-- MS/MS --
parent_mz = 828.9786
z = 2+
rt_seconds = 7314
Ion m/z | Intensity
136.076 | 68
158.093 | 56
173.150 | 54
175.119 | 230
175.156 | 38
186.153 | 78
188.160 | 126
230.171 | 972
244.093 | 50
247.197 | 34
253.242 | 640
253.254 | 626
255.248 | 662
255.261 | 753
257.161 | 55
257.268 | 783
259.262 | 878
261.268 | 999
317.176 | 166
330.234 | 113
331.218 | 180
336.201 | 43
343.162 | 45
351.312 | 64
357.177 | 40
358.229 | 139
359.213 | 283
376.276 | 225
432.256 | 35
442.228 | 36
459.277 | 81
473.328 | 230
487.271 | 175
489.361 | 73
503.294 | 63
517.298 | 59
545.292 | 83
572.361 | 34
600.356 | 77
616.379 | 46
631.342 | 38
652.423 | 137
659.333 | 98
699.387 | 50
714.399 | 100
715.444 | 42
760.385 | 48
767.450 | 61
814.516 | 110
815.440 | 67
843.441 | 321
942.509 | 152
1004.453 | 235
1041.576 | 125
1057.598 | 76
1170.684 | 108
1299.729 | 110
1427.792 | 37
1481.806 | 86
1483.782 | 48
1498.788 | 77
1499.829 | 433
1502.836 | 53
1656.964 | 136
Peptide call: [+229.1629]-QELNEVVIASAVR (confident, 99%)
Modifications: a TMT 6/10/11-plex tag on the N-terminus
Cleavages seen: 10 of 12
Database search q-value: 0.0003
Peak annotations: 175.119 is y1 +R, 432.256 is y4 +SAV, 503.294 is y5 +A, 616.379 is y6 +I, 715.444 is y7 +V, 814.516 is y8 +V, 1057.598 is y10 +NE, 1170.684 is y11 +L, 1299.729 is y12 +E, 358.229 is b1 +[+229.1629]-Q, 487.271 is b2 +E, 600.356 is b3 +L, 714.399 is b4 +N, 843.441 is b5 +E, 942.509 is b6 +V, 1041.576 is b7 +V, 158.093 is y1-NH3, 257.161 is y2-NH3, 330.234 is a1, 459.277 is a2, 572.361 is a3, 230.171 is tag ion

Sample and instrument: Origin (species): Mytilus galloprovincialis. Sample details: material: oocytes; multiplexed conditions: seawater control, DMSO 1.5 M, ethylene glycol 1.5 M, each cryoprotectant with flash freezing or monitored slow freezing; fraction: 4. The digest was prepared with trypsin. The data come from LTQ Orbitrap Elite.